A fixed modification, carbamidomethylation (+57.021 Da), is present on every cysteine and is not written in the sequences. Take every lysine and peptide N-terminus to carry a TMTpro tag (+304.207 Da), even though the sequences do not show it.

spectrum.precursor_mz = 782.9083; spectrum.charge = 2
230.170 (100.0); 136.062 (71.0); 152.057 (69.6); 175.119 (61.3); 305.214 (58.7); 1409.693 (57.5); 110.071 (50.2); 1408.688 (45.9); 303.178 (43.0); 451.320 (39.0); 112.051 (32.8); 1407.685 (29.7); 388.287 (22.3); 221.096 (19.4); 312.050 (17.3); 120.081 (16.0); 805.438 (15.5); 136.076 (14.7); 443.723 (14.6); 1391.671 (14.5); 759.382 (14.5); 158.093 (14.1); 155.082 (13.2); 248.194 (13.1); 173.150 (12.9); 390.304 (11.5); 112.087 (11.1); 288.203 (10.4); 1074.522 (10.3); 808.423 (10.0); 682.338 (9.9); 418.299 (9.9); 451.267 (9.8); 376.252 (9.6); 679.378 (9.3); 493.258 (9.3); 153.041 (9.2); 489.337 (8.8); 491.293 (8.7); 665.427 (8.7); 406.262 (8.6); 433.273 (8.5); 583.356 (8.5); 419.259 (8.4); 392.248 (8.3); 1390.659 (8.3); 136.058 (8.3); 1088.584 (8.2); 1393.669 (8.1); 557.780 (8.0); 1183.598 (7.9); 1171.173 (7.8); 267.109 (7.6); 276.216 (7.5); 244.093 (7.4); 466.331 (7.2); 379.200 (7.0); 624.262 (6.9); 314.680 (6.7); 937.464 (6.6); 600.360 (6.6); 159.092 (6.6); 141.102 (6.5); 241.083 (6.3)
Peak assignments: 175.119 -> y1, 305.214 -> cleaved tag, 110.071 -> immonium H, 136.076 -> immonium Y, 443.723 -> b4^2, 158.093 -> y1-NH3, 112.087 -> immonium R-NH3, 1074.522 -> y8, 808.423 -> y6, 451.267 -> y3, 679.378 -> y5, 493.258 -> b5^2, 491.293 -> b1, 557.780 -> b6^2, 937.464 -> y7, 600.360 -> a2, 159.092 -> immonium W
Putative peptide: WHEEVEIYR
Reliability: 0.99
Lower-ranked matches: none
Elemental formula: C66[13C]7H106N16[15N]2O20
Cleavages seen: 7 of 8
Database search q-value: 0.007
Source protein: Apolipoprotein A-I (APOA1, P15497)
Protein's organism: Bos taurus
Precursor neutral mass: 1563.802 Da
Order not shown by the fragments: I7-Y8

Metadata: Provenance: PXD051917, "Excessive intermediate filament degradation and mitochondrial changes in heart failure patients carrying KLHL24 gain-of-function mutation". Organism: Homo sapiens. Proteins were proteolysed with trypsin. Which instrument and fragmentation? Orbitrap Exploris 480 and HCD.